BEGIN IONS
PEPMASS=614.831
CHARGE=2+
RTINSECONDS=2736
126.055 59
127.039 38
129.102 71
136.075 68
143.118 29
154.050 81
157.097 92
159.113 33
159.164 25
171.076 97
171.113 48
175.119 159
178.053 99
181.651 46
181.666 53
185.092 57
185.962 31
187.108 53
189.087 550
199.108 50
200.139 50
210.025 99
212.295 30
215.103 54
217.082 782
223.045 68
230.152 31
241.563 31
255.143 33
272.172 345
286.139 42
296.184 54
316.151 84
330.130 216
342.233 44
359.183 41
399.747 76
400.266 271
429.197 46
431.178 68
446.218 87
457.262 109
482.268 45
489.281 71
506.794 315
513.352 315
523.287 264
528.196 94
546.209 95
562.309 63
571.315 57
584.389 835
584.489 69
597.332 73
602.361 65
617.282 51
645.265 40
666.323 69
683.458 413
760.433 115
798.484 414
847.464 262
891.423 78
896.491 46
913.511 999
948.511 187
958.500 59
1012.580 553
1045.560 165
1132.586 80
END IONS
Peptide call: SEVDDVALKPR [99%]
Modifications: none | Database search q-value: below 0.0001 | Protein's organism: Mycobacterium tuberculosis | Precursor neutral mass: 1227.647 Da | Residues whose order the peaks leave open: none
Fragment assignments: y8 (913.511); y5 (584.389); b2 (217.082); y9 (1012.580); a2 (189.087); y7 (798.484); y6 (683.458); y2 (272.172); y9++ (506.794); y4 (513.352); y3 (400.266); int VDD (330.130); y1 (175.119); y8++ (457.262); b5 (546.209); b5-H2O (528.196); b3 (316.151); y7++ (399.747); b4 (431.178); y10-H2O++ (562.309); y10++ (571.315); int VD (215.103); int VD-CO (187.108); int VA (171.113); y8-NH3 (896.491); int VDDV (429.197); y6++ (342.233); int DVA (286.139); y2-NH3 (255.143); int VA-CO (143.118)

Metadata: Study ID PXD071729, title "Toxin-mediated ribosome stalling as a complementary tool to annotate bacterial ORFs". Sample species: Mycobacterium tuberculosis H37Rv. The protease here was trypsin. Instrument | Orbitrap Eclipse.